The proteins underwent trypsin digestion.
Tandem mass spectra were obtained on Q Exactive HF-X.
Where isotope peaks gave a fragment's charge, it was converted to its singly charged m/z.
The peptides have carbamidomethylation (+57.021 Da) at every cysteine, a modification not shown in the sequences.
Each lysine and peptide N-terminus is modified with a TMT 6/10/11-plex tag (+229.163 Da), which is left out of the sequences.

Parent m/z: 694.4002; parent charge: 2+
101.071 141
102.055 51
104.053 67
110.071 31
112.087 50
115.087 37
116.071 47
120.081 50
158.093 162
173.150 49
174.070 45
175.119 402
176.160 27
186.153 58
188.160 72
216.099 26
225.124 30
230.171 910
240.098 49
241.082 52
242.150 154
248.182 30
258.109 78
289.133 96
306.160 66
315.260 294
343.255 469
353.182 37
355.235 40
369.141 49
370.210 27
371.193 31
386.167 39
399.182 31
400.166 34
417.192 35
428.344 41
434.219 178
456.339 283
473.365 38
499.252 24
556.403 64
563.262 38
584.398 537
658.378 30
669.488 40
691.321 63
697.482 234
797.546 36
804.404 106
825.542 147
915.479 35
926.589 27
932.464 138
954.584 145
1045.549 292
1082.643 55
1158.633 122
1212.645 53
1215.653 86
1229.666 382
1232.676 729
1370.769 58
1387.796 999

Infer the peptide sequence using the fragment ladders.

The 2+ precursor ion, m/z 694.4002, has neutral mass 1386.786 Da.

y series, C-terminal residue first, counted from water plus a proton (19.018):
y1 175.119: +156.101 = R
y2 306.160: +131.041 = M
y3 434.219: +128.059 = Q
y4 563.262: +129.043 = E
y5 691.321: +128.059 = Q
y6 804.404: +113.083 = L/I
y7 932.464: +128.060 = Q
y8 1045.549: +113.085 = L/I
Beyond the last y ion, up to the whole peptide (MH+): 342.24 = L/I with the terminal +229.16

b ladder from the N-terminus, baseline proton = 1.007:
b1 343.255: +342.248 = L/I with the terminal +229.16
b2 456.339: +113.084 = L/I
b3 584.398: +128.059 = Q
b4 697.482: +113.084 = L/I
b5 825.542: +128.060 = Q
b6 954.584: +129.042 = E
b7 1082.643: +128.059 = Q
From the final b ion to the whole peptide (MH+ minus water): 287.14 = a gap, perhaps M + R, or T + W

This spectrum was matched to LLQLQEQMR, which has a computed mass of 1386.786 Da. These steps cannot tell L from I.

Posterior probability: 99%
Assignments:
101.071: Q immonium
102.055: E immonium
104.053: M immonium
112.087: R-NH3 immonium
158.093: y1-NH3
175.119: y1
230.171: cleaved tag
240.098: int QE-H2O
242.150: int LQ
258.109: int QE
289.133: y2-NH3
306.160: y2
315.260: a1
343.255: b1
353.182: int LQE-H2O
355.235: int LQL
370.210: int QLQ
371.193: int LQE
386.167: int QEQ
417.192: y3-NH3
428.344: a2
434.219: y3
456.339: b2
499.252: int QLQE
556.403: a3
563.262: y4
584.398: b3
669.488: a4
691.321: y5
697.482: b4
797.546: a5
804.404: y6
825.542: b5
926.589: a6
932.464: y7
954.584: b6
1045.549: y8
1082.643: b7
1387.796: parent